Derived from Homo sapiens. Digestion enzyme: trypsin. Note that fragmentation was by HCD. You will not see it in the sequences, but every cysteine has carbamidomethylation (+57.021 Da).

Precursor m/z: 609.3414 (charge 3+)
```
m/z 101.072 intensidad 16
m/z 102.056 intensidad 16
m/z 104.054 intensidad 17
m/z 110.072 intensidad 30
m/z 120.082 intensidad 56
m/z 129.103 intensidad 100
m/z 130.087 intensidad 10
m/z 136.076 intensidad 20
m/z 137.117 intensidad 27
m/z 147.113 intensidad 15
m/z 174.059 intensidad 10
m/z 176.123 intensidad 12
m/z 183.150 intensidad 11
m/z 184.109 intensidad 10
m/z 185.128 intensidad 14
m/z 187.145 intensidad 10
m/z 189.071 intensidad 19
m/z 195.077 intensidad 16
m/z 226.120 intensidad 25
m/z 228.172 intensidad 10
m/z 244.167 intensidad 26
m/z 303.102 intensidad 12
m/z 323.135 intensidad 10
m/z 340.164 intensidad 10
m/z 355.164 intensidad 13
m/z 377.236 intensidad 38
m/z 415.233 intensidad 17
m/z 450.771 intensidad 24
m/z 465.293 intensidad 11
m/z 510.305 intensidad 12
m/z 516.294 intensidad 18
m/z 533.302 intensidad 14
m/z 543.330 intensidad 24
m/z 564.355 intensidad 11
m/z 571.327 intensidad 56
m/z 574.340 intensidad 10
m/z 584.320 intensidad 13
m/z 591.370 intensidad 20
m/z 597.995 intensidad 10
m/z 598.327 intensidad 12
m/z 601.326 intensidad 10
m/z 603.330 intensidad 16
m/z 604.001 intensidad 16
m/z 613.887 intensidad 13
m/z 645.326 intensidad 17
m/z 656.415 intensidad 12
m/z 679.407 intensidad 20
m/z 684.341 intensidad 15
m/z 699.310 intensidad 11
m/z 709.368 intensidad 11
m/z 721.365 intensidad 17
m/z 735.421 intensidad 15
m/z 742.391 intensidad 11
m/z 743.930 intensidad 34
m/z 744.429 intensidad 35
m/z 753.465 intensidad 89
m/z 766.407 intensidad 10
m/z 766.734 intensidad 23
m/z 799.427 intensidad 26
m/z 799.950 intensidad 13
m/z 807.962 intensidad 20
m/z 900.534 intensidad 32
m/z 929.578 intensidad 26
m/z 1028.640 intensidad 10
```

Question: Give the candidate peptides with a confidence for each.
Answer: NPQEMVVKFPIKGNPK [99%]

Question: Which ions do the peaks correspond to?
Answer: y1-H2O = 129.10 | y7 = 753.47 | y15³⁺ = 571.33 | imm(F) = 120.08 | y7²⁺ = 377.24 | y13²⁺+i = 744.43 | y13²⁺ = 743.93 | y8 = 900.53 | y2 = 244.17 | int. PQ = 226.12 | y8²⁺ = 450.77 | y5 = 543.33 | y14²⁺ = 807.96 | y12²⁺ = 679.41 | y4 = 415.23 | imm(M) = 104.05 | b2-NH3 = 195.08 | imm(Q) = 101.07 | imm(E) = 102.06 | y13-NH3²⁺ = 735.42 | int. PQEMVV = 684.34 | y1 = 147.11 | int. PQE = 355.16 | y11²⁺ = 613.89 | int. PIKGN = 510.31 | y6 = 656.42 | y10²⁺ = 564.36 | b6 = 699.31 | b3 = 340.16 | a2 = 184.11 | y1-NH3 = 130.09 | int. VK = 228.17 | y9 = 1028.64 | b3-NH3 = 323.14